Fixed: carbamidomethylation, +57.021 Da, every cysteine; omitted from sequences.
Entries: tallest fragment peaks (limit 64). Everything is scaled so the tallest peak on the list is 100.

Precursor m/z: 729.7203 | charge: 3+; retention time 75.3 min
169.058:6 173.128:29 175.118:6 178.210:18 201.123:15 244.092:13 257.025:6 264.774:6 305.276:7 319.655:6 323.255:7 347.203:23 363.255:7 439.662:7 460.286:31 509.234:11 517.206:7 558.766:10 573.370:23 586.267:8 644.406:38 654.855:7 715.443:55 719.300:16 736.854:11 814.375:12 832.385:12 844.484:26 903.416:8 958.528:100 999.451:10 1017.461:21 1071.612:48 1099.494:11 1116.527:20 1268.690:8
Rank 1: TVGMSGADLANVINEAALLTAR
Probability: 99%
Modifications: none | Chemical formula: C92H159N27O32S | Share of listed intensity explained: 79% | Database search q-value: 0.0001 | Protein match: ATP-dependent zinc metalloprotease FtsH (ftsH, I7GG40) | Taxon: Mycolicibacterium smegmatis | Observed mass: 2186.139 Da
Labelled peaks: y9 (958.528) | y7 (715.443) | y10 (1071.612) | y6 (644.406) | y4 (460.286) | a2 (173.128) | y8 (844.484) | y3 (347.203) | y5 (573.370) | b11 (1017.461) | b12 (1116.527) | b8 (719.300) | b2 (201.123) | internal-NE (244.092) | b9-H2O (814.375) | b9 (832.385) | b11-H2O (999.451) | b10 (903.416) | b7-H2O (586.267) | y1 (175.118)

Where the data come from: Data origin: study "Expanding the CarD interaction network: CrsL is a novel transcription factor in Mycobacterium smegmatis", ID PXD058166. Sample species: Mycolicibacterium smegmatis. Proteins were cut into peptides with trypsin. Run on Orbitrap Fusion Lumos, fragmented with HCD.